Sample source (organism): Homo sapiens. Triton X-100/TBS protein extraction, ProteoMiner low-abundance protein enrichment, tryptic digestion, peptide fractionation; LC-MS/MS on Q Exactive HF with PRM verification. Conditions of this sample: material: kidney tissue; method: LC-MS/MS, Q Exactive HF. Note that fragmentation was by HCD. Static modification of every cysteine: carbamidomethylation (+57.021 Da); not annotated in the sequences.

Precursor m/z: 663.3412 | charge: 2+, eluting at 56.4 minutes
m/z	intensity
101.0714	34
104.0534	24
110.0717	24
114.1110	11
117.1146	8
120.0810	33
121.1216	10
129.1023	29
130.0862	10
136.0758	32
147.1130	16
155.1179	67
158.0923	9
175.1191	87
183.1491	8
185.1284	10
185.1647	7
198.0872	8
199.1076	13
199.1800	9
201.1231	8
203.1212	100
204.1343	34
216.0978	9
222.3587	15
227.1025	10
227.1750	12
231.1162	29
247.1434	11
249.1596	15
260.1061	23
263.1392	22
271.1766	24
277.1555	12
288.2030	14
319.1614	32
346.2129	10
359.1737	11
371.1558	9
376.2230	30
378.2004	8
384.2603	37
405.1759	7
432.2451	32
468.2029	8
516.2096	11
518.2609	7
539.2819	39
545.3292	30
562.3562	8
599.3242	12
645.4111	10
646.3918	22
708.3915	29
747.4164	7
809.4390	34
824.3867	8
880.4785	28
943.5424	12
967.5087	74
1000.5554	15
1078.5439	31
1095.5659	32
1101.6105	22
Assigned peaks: 147.1130 is y1, 204.1343 is y2, 319.1614 is y3, 432.2451 is y4, 545.3292 is y5, 708.3915 is y6, 809.4390 is y7, 880.4785 is y8, 967.5087 is y9, 1095.5659 is y10, 231.1162 is b2, 359.1737 is b3, 129.1023 is y1-H2O, 130.0862 is y1-NH3, 1078.5439 is y10-NH3, 539.2819 is y10-H2O^2, 203.1212 is a2, 198.0872 is int QS-H2O, 199.1800 is int LL-CO, 216.0978 is int QS, 227.1750 is int LL, 249.1596 is int YL-CO, 260.1061 is int MQ, 277.1555 is int YL, 378.2004 is int TYL, 101.0714 is imm Q, 104.0534 is imm M, 136.0758 is imm Y
Suggested sequence: VMQSATYLLDGK
Confidence: 0.99
Lower-ranked matches: nothing close
Precursor mass error: -1.4 ppm; Intensity explained: 55%; Backbone bonds with an ion: 10 of 11; Protein: Alpha-aminoadipic semialdehyde synthase, mitochondrial (AASS, Q9UDR5); Precursor neutral mass: 1324.668 Da